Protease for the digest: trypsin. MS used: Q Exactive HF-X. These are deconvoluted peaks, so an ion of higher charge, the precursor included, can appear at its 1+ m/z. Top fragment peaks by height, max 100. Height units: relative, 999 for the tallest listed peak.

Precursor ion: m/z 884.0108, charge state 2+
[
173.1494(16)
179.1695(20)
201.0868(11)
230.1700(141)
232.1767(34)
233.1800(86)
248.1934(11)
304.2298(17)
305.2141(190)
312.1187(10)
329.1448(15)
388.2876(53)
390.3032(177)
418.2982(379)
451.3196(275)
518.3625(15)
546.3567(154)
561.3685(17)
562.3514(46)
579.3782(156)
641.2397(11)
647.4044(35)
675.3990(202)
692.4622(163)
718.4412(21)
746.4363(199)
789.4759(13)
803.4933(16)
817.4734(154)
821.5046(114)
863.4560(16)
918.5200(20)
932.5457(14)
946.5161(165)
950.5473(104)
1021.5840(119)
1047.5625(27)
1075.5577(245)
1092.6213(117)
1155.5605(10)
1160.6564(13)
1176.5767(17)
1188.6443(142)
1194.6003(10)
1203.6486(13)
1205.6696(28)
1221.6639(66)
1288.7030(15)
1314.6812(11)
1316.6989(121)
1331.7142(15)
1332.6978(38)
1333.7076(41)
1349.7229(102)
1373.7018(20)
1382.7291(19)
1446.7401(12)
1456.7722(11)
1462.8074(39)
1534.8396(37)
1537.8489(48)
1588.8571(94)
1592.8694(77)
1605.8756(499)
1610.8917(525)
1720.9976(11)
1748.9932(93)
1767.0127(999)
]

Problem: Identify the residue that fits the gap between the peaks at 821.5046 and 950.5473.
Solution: Here the gap is 129.0427, a match for glutamate (E) with its residue mass of 129.0426.

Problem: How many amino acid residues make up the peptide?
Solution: 10 residues in total.

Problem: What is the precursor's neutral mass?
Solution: With 1.00728 as the proton mass, (m/z − 1.00728) × 2 = 1766.007 Da.

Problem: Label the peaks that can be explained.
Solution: 201.09 EA internal | 305.21 whole tag | 329.14 QEA internal | 390.30 a1 | 418.30 b1 | 451.32 y1 | 518.36 a2 | 546.36 b2 | 561.37 y2-18 | 562.35 y2-17 | 579.38 y2 | 647.40 a3 | 675.40 b3 | 692.46 y3 | 718.44 a4 | 746.44 b4 | 789.48 a5 | 803.49 y4-18 | 817.47 b5 | 821.50 y4 | 918.52 a6 | 946.52 b6 | 950.55 y5 | 1021.58 y6 | 1047.56 a7 | 1075.56 b7 | 1092.62 y7 | 1188.64 b8 | 1203.65 y8-18 | 1221.66 y8 | 1288.70 a9 | 1316.70 b9 | 1331.71 y9-18 | 1332.70 y9-17 | 1333.71 y9-17 M+1 | 1349.72 y9 | 1767.01 precursor

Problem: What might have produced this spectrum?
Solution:
  [+304.2071]-IQEAAEELQK[+304.2071] 99%